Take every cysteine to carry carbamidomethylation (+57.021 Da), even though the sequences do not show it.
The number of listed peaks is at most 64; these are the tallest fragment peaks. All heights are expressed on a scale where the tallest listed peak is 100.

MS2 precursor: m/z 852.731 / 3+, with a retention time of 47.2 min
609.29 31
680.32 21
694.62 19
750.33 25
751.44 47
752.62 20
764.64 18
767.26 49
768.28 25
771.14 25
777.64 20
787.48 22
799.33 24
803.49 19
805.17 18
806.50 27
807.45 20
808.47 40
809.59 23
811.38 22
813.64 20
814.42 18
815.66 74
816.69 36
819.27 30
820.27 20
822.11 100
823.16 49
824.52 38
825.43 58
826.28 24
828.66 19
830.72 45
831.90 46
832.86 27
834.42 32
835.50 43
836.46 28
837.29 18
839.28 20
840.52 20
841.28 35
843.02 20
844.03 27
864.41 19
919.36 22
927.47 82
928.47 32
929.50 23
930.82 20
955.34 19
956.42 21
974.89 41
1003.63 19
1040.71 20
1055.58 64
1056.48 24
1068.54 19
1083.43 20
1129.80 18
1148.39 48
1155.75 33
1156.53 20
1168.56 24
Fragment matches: 609.29: y5 | 680.32: y6 +A | 767.26: y7 +S | 927.47: y8 +C | 1168.56: y10 +LQ | 841.28: b7 | 955.34: b8 +N | 1068.54: b9 +L | 751.44: b12++ +CCL | 815.66: b13++ +Q | 974.89: b16++ +CSA | 1055.58: y9 or y17++ | 768.28: y7 M+1 | 928.47: y8 M+1
Candidates, best first:
  IGEFKHENLCCLQCSAGTYLR (strong)
Modifications: only the fixed ones
Theoretical neutral mass: 2555.1719 Da
Bonds covered: 9 of 20
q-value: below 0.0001
Protein match: Tumor necrosis factor receptor superfamily member 26 (Tnfrsf26, P83626)
Protein positions: 29-49
Order taken from the database: I1-E7, G17-R21

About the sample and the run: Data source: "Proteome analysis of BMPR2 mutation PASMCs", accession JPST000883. Species sampled: Mus musculus. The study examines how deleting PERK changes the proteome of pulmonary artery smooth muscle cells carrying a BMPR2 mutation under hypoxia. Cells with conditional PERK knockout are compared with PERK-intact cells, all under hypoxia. Sample details: material: pulmonary artery smooth muscle cells; treatment: hypoxia. Proteolysis: trypsin. MS used: Orbitrap Fusion ETD. Fragment masses are of low resolution, good to about 0.5 m/z.